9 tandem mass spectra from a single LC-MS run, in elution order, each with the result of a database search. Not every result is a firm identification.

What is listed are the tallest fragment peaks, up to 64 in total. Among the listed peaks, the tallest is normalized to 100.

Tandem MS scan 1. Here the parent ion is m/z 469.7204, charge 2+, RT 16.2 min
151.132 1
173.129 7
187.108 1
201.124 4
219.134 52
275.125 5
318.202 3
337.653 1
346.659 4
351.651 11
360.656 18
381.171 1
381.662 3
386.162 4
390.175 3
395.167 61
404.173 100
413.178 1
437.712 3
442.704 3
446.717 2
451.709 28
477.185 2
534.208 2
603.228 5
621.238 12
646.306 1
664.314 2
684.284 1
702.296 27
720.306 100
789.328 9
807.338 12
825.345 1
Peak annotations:
mz,ion
219.134,y2 +SL
318.202,y3 +V
664.314,y7
275.125,b2 +HH
477.185,b4 +SD
534.208,b5 +G
621.238,b6 +S
720.306,b7 +V
360.656,b7^2
807.338,b8 +S
404.173,b8^2
201.124,y2-18
646.306,y7-18
603.228,b6-18
702.296,b7-18
351.651,b7-18^2
789.328,b8-18
395.167,b8-18^2
187.108,internal-SV
Sequences that fit:
* HHSDGSVSL, near certain

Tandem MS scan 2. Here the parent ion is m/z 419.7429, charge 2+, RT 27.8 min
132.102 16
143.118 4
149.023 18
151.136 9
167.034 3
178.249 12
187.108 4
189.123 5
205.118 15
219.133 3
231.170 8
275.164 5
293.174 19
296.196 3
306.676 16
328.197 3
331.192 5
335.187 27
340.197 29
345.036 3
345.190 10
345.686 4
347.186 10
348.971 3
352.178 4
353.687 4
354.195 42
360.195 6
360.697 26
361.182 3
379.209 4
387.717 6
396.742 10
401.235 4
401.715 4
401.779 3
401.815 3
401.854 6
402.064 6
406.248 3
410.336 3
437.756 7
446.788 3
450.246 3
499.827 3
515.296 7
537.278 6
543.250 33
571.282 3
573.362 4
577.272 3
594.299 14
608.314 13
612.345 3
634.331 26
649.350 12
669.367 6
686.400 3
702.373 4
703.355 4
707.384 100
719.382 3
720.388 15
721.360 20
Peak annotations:
mz,ion
132.102,y1 +I
231.170,y2 +V
537.278,b6
608.314,b7 +A
707.384,b8 +V
354.195,b8^2
345.190,b8-18^2
379.209,internal-LGAH
Sequences that fit:
* SLGAHAAVI, toss-up
* LQHASAVL, long shot
More than one sequence is compatible with the scan.

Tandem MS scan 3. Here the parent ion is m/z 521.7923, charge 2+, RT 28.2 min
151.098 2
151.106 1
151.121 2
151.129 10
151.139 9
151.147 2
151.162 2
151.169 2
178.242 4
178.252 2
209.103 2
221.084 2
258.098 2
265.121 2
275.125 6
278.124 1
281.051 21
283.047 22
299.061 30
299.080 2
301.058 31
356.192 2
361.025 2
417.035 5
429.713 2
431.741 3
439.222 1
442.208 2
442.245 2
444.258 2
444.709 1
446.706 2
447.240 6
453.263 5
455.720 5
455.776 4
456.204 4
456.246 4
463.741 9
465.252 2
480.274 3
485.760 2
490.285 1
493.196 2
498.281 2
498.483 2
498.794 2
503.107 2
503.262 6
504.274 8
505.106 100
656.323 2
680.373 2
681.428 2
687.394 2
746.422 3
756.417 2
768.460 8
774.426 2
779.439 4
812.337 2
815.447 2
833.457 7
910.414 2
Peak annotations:
mz,ion
356.192,y3 +SHL
681.428,y6 +LVL
768.460,y7 +S
453.263,y8^2 +H
275.125,b2 +HH
687.394,b6
774.426,b7 +S
456.246,b8^2 +H
444.258,y8-18^2
756.417,b7-18
447.240,b8-18^2
Sequences that fit:
* HHSLVLSHL, very likely

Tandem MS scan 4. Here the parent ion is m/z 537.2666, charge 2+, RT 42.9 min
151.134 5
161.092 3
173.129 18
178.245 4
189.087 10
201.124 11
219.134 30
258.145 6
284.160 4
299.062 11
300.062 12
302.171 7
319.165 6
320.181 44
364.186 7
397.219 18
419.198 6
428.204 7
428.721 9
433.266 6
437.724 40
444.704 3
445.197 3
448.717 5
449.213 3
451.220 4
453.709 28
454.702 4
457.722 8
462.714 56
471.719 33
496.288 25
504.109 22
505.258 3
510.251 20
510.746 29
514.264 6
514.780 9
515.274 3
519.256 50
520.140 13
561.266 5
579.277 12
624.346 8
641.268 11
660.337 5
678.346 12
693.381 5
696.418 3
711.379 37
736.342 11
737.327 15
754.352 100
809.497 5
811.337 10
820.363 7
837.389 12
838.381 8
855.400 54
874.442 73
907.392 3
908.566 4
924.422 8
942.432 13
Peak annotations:
mz,ion
219.134,y2 +SI
320.181,y3 +T
433.266,y4 +I
693.381,y6 +PY
641.268,b5
754.352,b6 +I
855.400,b7 +T
428.204,b7^2
942.432,b8 +S
471.719,b8^2
201.124,y2-18
302.171,y3-18
736.342,b6-18
737.327,b6-17
837.389,b7-18
838.381,b7-17
419.198,b7-18^2
924.422,b8-18
462.714,b8-18^2
161.092,internal-TS-28
189.087,internal-TS
Sequences that fit:
* QHDPYITSI, near certain
Another precursor seems to contribute: SLYSQVHQI [z=2] - b3 364.186, y3 397.219, b4 451.220, y4 496.288, b5 579.277, y5 624.346, b6 678.346, y6 711.379, y7 874.442

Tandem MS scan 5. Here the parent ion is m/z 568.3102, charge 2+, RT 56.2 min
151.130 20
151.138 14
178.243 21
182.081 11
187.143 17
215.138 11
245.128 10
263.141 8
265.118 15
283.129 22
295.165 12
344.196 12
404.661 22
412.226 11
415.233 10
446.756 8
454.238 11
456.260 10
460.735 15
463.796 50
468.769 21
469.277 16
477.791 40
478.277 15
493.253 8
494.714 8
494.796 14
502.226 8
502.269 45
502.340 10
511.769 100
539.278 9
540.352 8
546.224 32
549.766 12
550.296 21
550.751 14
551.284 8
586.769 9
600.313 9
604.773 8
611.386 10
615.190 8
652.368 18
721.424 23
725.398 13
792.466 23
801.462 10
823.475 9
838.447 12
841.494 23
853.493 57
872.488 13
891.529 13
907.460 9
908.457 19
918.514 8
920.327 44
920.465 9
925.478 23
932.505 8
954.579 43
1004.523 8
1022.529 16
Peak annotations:
mz,ion
182.081,y1 +Y
283.129,y2 +T
539.278,y4 +QK
652.368,y5 +L
838.447,y6 +W
925.478,y7 +S
1022.529,y8 +P
511.769,y8^2
725.398,b6
853.493,b7 +K
265.118,y2-18
907.460,y7-18
908.457,y7-17
454.238,y7-18^2
1004.523,y8-18
468.769,b8-18^2
Sequences that fit:
* IPSWLQKTY, near certain
Another precursor seems to contribute: FPVAGQKLIY [z=2] - b2 245.128, y2 295.165, b3 344.196, b4 415.233, b6 600.313, y6 721.424, y7 792.466, b8 841.494, y8 891.529, b9 954.579

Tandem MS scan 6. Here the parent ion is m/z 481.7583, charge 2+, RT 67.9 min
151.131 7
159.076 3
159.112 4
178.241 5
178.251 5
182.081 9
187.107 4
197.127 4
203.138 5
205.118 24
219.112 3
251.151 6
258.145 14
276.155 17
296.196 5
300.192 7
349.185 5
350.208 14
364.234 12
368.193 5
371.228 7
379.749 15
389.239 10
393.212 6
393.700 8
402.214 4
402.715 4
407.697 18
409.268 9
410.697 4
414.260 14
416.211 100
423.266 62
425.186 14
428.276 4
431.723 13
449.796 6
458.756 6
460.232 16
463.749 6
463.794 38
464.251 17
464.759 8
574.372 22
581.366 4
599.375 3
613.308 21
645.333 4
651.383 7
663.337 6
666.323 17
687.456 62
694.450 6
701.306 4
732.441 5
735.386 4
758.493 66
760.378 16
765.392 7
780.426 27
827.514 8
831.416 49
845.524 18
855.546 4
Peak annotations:
mz,ion
203.138,y2 +AL
350.208,y3 +F
613.308,b5
760.378,b6 +F
831.416,b7 +A
416.211,b7^2
407.697,b7-17^2
Sequences that fit:
* SHFLQFAL, very likely
Another precursor seems to contribute: IHIPIIASV [z=2] - y2 205.118, b2 251.151, y3 276.155, b3 364.234, y4 389.239, b5 574.372, y6 599.375, b6 687.456, b7 758.493, b8 845.524

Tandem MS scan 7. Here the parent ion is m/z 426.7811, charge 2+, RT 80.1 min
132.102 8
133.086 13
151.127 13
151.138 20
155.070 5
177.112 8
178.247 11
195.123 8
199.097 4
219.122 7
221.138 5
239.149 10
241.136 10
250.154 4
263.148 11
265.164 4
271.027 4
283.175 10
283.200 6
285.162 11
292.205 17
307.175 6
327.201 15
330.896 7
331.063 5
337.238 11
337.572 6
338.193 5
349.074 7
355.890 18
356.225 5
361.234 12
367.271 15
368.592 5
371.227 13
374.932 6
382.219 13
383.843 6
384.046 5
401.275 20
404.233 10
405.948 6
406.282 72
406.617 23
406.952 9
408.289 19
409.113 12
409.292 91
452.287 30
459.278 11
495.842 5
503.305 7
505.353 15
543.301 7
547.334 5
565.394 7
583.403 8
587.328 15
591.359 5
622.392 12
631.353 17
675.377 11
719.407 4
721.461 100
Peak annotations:
mz,ion
132.102,y1 +L
401.275,y4 +LGV
452.287,b4
622.392,b6 +LG
721.461,b7 +V
Sequences that fit:
* PLQLLGVL, long shot
* LPAGIVAVL, long shot
* PLLGAGLVL, long shot
More than one sequence is compatible with the scan.

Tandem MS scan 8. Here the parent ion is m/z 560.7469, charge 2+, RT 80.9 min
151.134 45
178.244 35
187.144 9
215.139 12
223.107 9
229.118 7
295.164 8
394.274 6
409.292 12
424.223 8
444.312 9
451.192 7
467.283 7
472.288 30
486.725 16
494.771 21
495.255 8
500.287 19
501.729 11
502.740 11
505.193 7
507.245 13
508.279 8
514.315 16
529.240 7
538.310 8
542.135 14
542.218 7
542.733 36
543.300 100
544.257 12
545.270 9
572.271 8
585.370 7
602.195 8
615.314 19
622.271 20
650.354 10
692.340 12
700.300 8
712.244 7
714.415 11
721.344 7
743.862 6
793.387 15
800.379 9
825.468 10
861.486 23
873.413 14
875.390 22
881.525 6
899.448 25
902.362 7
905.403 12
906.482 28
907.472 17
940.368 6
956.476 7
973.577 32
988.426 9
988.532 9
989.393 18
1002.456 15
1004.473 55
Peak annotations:
mz,ion
424.223,b3 +YLF
700.300,b5 +EM[+15.9949]
902.362,b7 +DS
989.393,b8 +S
Sequences that fit:
* YLFEM[+15.9949]DSSL, very likely
Another precursor seems to contribute: TLWVDPYEV [z=2] - b2 215.139, b4 500.287, y4 507.245, b5 615.314, y5 622.271, y6 721.344, b8 1004.473

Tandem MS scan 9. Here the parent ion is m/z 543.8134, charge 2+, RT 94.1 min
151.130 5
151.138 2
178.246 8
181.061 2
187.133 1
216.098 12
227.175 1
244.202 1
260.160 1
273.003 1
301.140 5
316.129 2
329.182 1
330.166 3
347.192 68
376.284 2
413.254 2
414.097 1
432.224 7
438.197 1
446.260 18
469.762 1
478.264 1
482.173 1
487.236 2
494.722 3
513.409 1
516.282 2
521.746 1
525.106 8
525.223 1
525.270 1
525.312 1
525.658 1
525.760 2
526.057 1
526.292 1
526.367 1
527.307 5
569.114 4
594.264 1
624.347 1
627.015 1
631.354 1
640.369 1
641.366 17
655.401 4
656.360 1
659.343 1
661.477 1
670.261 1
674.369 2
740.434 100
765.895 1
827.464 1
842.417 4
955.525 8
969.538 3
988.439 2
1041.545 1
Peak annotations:
mz,ion
260.160,y2 +QL
347.192,y3 +S
446.260,y4 +V
674.369,y6 +EV
227.175,b2 +LL
413.254,b3 +W
641.366,b5 +EV
740.434,b6 +V
827.464,b7 +S
955.525,b8 +Q
329.182,y3-18
330.166,y3-17
656.360,y6-18
216.098,internal-SQ
316.129,internal-WE
Sequences that fit:
* LLWEVVSQL, near certain

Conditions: Derived from Homo sapiens. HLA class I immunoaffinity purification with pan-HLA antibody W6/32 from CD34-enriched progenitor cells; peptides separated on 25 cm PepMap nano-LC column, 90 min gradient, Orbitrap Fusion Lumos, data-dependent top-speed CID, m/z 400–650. Experimental condition: material: CD34-enriched hematopoietic progenitor cells from mobilized blood; clinical group: benign (no hematological malignancy); extract: HLA class I peptides (W6/32 immunoaffinity); method: nano-LC-MS/MS, Orbitrap Fusion Lumos, CID, positive. The workflow contained no protease digestion step. The spectra were recorded with CID fragmentation.